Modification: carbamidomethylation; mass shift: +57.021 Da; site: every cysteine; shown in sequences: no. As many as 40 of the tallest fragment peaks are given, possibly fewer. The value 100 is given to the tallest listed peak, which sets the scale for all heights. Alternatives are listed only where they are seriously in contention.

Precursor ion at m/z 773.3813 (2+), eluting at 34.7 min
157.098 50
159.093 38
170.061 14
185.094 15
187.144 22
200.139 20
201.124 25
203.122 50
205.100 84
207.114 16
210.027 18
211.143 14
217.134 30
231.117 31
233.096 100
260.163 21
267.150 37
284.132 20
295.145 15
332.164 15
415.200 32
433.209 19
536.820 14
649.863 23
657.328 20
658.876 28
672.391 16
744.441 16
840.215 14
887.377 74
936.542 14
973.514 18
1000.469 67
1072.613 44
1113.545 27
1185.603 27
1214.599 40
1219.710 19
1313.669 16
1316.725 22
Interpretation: TMVTIIN(deam)DYFEAK (fairly confident)
PTMs: deamidation on N7; Chemical formula: C70H108N14O23S; Theoretical neutral mass: 1544.7432 Da; Error: +3.1 ppm; Bond coverage: 6 of 12; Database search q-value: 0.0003; Observed mass: 1544.748 Da
Peak labels:
ion	m/z
y2-H2O+	200.139
y2-NH3+	201.124
internal MV-CO	203.122
a2+	205.100
internal MV	231.117
b2+	233.096
b3+	332.164
b4-H2O+	415.200
b4+	433.209
y5+	657.328
y7+	887.377
y8+	1000.469
y9+	1113.545
y10+	1214.599
y11+	1313.669

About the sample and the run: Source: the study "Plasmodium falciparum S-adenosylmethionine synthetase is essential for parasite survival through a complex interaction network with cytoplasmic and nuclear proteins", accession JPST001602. Conditions of this sample: organism: Plasmodium falciparum; strain: NF54; extract: streptavidin pull-down of biotinylated proteins; method: nanoLC-MS/MS Orbitrap Exploris 480 DDA positive mode. Cleaved with trypsin. Fragmented using HCD.